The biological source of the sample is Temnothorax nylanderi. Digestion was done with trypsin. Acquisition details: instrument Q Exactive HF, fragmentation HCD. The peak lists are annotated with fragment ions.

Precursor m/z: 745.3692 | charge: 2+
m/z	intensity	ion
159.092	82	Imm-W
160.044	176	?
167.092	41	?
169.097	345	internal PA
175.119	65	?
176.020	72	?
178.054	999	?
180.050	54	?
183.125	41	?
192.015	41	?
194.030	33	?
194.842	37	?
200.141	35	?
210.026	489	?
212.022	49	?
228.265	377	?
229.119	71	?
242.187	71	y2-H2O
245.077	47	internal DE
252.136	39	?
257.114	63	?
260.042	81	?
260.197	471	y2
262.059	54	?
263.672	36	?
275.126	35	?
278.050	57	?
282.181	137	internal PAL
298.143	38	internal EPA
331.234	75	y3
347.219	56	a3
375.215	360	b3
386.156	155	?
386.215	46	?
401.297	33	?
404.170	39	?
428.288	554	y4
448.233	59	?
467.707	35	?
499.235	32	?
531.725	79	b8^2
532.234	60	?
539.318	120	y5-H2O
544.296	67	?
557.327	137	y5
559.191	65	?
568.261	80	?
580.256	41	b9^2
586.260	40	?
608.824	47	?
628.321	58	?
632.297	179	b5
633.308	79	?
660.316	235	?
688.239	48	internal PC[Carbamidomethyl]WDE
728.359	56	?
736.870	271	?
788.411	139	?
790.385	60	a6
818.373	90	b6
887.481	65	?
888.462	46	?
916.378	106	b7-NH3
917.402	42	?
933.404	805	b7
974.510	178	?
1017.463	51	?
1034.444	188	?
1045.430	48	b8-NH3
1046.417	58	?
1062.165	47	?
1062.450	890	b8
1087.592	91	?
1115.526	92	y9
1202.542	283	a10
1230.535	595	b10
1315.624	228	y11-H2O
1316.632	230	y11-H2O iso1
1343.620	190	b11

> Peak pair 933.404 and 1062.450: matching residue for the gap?
The spacing of 129.046 matches glutamate (E), whose residue mass is 129.043.

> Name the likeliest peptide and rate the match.
RAFPC[Carbamidomethyl]WDEPALK (99%)